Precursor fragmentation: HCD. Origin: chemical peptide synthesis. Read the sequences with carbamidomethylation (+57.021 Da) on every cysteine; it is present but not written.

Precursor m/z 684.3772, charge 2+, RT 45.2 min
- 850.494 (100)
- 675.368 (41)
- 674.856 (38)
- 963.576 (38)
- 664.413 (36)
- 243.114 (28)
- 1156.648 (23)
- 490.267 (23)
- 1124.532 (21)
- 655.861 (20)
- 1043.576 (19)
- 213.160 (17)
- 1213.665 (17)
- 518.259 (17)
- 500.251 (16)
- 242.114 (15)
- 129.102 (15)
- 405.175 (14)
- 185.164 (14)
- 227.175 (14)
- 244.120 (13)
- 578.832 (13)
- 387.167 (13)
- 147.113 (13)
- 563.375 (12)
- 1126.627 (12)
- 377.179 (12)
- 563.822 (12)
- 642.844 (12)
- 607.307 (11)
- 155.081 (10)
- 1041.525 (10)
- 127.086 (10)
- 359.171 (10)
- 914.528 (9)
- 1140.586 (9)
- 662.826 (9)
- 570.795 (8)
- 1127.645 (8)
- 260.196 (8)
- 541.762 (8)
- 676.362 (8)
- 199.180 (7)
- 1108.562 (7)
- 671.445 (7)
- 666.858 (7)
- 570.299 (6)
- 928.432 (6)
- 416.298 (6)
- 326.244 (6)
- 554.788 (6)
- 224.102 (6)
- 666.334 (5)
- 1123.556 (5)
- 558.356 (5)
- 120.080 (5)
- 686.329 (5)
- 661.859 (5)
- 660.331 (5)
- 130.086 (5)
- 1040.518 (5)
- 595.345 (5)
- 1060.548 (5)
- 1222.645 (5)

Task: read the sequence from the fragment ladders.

The neutral mass calculated from the precursor m/z 684.3772 and charge 2+ is 1366.740 Da.

The y series goes from the C-terminus, and its starting value is water plus a proton (19.018):
y1 147.113: +128.095 = K
y2 260.196: +113.083 = L/I
y3 416.298: +156.102 = R
y5 664.413: +248.115 = maybe F + T; order not shown
y6 850.494: +186.081 = W
y7 963.576: +113.082 = L/I
y8 1126.627: +163.051 = Y
y9 1213.665: +87.038 = S
Last y -> MH+ (whole peptide): 154.08 = maybe G + P; order not shown

b-ion series, N-terminus onward, starting at 1.007 (a proton):
b2 155.081: +154.074 = maybe G + P; order not shown
b3 242.114: +87.033 = S
b4 405.175: +163.061 = Y
b5 518.259: +113.084 = L/I
b ion 1108.562: +590.303 = an unresolved gap
Interval from the last b ion to the full peptide (MH+ less H2O): 241.17 = maybe K + L/I; order not shown

So far the sequence reads <154.074>SYLW<248.115>RLK, with masses in place of the unread parts. Any L could be I.

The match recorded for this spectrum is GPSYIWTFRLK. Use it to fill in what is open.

- GP: calculated 154.074, observed 154.074
- TF: calculated 248.116, observed 248.115
Peptide mass: 1366.740 Da (calculated).

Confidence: 99%
Fragment annotation: imm F 120.08, a_2 127.09, y_1-18 129.10, y_1-17 130.09, y_1 147.11, b_2 155.08, b_3-18 224.10, b_3 242.11, y_2 260.20, a_4 377.18, b_4-18 387.17, b_4 405.18, y_3 416.30, a_5 490.27, b_5-18 500.25, b_5 518.26, b_9^2 554.79, y_8^2 563.82, y_10^2 655.86, y_5 664.41, precursor-18^2 675.37, b_6-18 686.33, y_6 850.49, y_7 963.58, b_9 1108.56, y_8 1126.63, y_9 1213.67